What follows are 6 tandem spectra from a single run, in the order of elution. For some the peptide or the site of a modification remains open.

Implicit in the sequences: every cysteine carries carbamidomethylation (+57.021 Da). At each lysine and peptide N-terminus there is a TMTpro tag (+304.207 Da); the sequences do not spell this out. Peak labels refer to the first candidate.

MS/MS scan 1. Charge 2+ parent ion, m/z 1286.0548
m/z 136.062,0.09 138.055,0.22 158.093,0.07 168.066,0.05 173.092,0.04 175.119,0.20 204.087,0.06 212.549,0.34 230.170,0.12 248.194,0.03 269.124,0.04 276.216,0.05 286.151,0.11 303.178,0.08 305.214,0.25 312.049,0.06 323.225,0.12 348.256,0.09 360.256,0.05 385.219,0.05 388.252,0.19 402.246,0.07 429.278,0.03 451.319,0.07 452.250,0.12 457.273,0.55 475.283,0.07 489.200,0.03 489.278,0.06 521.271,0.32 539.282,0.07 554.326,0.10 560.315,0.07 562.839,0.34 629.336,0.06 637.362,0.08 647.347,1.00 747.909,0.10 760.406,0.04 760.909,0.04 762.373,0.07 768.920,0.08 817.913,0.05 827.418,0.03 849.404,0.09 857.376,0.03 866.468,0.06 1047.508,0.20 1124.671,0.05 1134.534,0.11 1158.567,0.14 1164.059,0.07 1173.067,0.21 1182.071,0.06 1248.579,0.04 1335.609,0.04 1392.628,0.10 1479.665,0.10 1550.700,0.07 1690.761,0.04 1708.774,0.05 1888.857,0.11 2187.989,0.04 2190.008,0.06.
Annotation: 175.119: y1 +R, 303.178: y2 +Q, 402.246: y3 +V, 489.278: y4 +S, 560.315: y5 +A, 647.347: y6 +S, 762.373: y7 +D, 849.404: y8 +S, 1047.508: y10 +PT, 1134.534: y11 +S, 1248.579: y12 +N, 1335.609: y13 +S, 1392.628: y14 +G, 1479.665: y15 +S, 1550.700: y16 +A, 1708.774: y18 +GT, 452.250: b1 +M[+15.9949], 158.093: y1-NH3, 286.151: y2-NH3, 385.219: y3-NH3, 629.336: y6-H2O, 1690.761: y18-H2O, 1888.857: y20-CH4SO, 521.271: b2-H3PO4, 173.092: int. TA, 305.214: cleaved tag
ID: M[+15.9949]S[+79.9663]PM[+15.9949]GTASGSNSPTSDSASVQR
Confidence: 85%
Next best: M[+15.9949]SPM[+15.9949]GT[+79.9663]ASGSNSPTSDSASVQR - 10%
Localization is not certain.
Calculated monoisotopic mass: 2570.0951 Da; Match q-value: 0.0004; Stretches of unproven order: S2-M4, G5-T6, P13-T14

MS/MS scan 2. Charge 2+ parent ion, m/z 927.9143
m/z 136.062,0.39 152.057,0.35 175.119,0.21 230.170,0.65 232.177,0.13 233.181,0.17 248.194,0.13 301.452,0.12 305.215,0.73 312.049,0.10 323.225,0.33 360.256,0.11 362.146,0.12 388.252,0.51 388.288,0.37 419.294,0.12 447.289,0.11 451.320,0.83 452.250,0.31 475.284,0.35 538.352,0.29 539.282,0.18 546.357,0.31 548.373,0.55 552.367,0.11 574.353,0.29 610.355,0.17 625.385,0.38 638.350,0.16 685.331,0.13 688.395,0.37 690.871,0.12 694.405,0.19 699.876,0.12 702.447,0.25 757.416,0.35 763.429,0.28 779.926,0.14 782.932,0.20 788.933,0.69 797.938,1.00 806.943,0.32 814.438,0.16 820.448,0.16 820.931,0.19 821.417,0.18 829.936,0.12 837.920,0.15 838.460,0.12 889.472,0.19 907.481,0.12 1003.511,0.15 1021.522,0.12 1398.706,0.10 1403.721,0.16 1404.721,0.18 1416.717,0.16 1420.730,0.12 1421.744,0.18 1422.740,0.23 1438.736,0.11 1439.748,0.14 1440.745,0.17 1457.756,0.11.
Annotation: 451.320: y1 +K, 538.352: y2 +S, 625.385: y3 +S, 452.250: b1 +M[+15.9949], 539.282: b2 +S, 638.350: b3 +V, 694.405: y4-H3PO4, 838.460: y6-H3PO4, 475.284: b2-CH4SO, 574.353: b3-CH4SO, 688.395: b4-CH4SO, 821.417: b5-H3PO4, 610.355: a3, 305.215: cleaved tag
ID: M[+15.9949]SVNS[+79.9663]GSS[+79.9663]SSK
Confidence: 90%
Next best: M[+15.9949]SVNS[+79.9663]GS[+79.9663]SSSK - 5%
Localization is not certain.
Calculated monoisotopic mass: 1853.8129 Da; Stretches of unproven order: N4-S8

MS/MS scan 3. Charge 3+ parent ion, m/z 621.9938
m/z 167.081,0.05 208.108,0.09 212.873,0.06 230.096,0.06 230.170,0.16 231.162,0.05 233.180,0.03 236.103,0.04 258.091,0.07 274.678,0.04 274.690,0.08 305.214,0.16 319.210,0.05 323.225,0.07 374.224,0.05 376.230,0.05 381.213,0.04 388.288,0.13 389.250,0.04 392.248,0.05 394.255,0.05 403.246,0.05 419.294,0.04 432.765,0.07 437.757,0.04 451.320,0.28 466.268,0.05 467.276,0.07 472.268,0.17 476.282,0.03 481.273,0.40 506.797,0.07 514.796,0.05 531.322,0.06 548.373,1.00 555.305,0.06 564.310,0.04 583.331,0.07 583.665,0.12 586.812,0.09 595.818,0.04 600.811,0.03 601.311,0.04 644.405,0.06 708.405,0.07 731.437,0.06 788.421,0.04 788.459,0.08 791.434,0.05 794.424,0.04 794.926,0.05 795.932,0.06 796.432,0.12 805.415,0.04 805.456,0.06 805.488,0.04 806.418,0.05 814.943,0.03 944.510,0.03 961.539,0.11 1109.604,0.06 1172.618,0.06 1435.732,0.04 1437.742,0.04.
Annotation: 451.320: y1 +K, 548.373: y2 +P, 274.690: y2 2+, 708.405: y3 +C, 805.456: y4 +P, 231.162: b1 2+ +R, 274.678: b2 2+ +S, 805.488: b5 +LSG, 403.246: b5 2+, 531.322: b2-NH3, 644.405: b3-NH3, 731.437: b4-NH3, 788.459: b5-NH3, 437.757: b6-H3PO4 2+, 961.539: b7-H3PO4, 481.273: b7-H3PO4 2+, 230.096: int. PC-CO, 258.091: int. PC, 305.214: cleaved tag
ID: RSLSGS[+79.9663]SPCPK
Confidence: 60%
Next best: RSLSGSS[+79.9663]PCPK - 35%
Localization is not certain.

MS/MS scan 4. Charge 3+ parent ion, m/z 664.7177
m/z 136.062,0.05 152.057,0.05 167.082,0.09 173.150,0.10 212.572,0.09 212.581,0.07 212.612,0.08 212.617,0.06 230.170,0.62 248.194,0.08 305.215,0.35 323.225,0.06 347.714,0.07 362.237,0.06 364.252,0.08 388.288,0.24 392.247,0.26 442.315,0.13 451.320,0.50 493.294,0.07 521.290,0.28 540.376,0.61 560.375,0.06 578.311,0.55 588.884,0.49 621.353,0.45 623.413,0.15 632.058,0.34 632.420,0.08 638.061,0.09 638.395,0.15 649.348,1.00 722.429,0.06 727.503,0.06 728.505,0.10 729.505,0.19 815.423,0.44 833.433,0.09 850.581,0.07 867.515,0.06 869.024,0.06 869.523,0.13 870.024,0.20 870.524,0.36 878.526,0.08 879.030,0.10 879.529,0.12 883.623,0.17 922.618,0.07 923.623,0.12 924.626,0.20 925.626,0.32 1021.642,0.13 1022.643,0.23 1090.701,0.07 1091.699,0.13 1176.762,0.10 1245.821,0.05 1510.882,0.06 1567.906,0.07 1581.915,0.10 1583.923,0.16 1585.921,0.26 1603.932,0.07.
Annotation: 451.320: y1 +K, 883.623: y2 +K, 442.315: y2 2+, 540.376: y4 2+ +PV, 392.247: b1 +S, 521.290: b2 +E, 578.311: b3 +G, 649.348: b4 +A, 1245.821: y6-H3PO4, 623.413: y6-H3PO4 2+, 815.423: b6-H3PO4, 722.429: b9-H3PO4 2+, 364.252: a1, 493.294: a2, 621.353: a4, 632.058: p-H3PO4 3+, 305.215: cleaved tag
ID: SEGAPS[+79.9663]PVKK
Confidence: 99%
Calculated monoisotopic mass: 1991.1274 Da; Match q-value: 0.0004; Stretches of unproven order: P5-S6, P7-V8

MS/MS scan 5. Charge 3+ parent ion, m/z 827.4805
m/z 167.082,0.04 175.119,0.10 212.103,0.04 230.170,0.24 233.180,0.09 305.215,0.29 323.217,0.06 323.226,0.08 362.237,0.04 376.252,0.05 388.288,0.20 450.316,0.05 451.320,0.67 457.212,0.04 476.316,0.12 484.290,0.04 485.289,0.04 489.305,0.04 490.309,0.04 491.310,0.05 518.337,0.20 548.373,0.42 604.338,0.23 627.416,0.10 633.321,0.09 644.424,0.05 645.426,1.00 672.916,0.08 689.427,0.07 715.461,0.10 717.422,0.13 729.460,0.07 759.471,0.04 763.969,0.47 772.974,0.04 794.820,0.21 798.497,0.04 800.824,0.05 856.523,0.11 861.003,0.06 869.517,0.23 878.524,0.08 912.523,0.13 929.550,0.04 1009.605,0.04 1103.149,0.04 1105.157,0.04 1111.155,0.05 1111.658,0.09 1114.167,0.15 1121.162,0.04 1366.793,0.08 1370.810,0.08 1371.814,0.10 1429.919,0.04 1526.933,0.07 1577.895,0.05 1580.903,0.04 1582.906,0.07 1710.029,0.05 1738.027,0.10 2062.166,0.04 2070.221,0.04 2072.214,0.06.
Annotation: 451.320: y1 +K, 548.373: y2 +P, 645.426: y3 +P, 323.217: y3 2+, 759.471: y4 +N, 856.523: y5 +P, 362.237: b1 +G, 518.337: b2 +R, 912.523: b6, 672.916: b7 2+ +K, 729.460: b8 2+ +L, 627.416: y3-H2O, 1526.933: b9-H3PO4, 763.969: b9-H3PO4 2+, 1738.027: b11-H3PO4, 869.517: b11-H3PO4 2+, 794.820: p-H3PO4 3+, 212.103: int. PN, 305.215: cleaved tag
ID: GRPPAEKLS[+79.9663]PNPPK
Confidence: 99%
Calculated monoisotopic mass: 2479.4134 Da; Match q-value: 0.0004; Stretches of unproven order: P3-E6

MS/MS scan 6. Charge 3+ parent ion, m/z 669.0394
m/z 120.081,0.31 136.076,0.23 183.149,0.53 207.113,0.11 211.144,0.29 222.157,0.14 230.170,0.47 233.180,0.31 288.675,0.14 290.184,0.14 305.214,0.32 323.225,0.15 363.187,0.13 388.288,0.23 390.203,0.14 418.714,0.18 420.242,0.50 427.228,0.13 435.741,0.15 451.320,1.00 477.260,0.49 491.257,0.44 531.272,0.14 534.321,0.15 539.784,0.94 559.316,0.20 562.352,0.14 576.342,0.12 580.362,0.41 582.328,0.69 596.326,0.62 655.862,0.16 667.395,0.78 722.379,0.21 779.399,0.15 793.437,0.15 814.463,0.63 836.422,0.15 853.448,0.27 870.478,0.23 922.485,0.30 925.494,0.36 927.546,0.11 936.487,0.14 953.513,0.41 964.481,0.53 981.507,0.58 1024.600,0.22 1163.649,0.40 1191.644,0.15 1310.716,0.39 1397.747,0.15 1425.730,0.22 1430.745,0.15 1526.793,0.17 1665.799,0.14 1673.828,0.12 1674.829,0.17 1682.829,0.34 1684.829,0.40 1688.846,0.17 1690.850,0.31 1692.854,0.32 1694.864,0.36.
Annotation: 451.320: y1 +K, 580.362: y2 +E, 667.395: y3 +S, 814.463: y4 +F, 927.546: y5 +L, 1024.600: y6 +P, 477.260: y10 3+, 793.437: y11 2+ +R, 420.242: b1 +D, 576.342: b2 +R, 288.675: b2 2+, 853.448: b5 +YGG, 427.228: b5 2+, 981.507: b6 +Q, 491.257: b6 2+, 539.784: b7 2+ +P, 1191.644: b8 +L, 596.326: b8 2+, 562.352: y2-H2O, 559.316: b2-NH3, 722.379: b3-NH3, 779.399: b4-NH3, 390.203: b4-NH3 2+, 836.422: b5-NH3, 418.714: b5-NH3 2+, 964.481: b6-NH3, 531.272: b7-NH3 2+, 953.513: a6, 1163.649: a8, 183.149: int. PL-CO, 211.144: int. PL, 120.081: imm F, 136.076: imm Y, 305.214: cleaved tag
ID: DRYGGQPLFSEK
Confidence: 99%
Calculated monoisotopic mass: 2004.0926 Da; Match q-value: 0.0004; Stretches of unproven order: Y3-G5

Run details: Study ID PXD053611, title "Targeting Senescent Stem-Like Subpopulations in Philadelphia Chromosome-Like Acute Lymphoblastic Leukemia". Origin (species): Mus musculus. Recorded for this sample: run type: fraction series; material: leukemia cells from xenograft; health: CRLF2-rearranged Ph-like B-cell acute lymphoblastic leukemia; treatment: ruxolitinib in vivo; extract: TiO2 phosphopeptide enrichment; mixed channels: ruxolitinib 0, 3, 7, 28, 56 days in two xenograft models; fraction: 17. The sample was digested using trypsin. Recorded with HCD fragmentation (instrument: Q Exactive HF).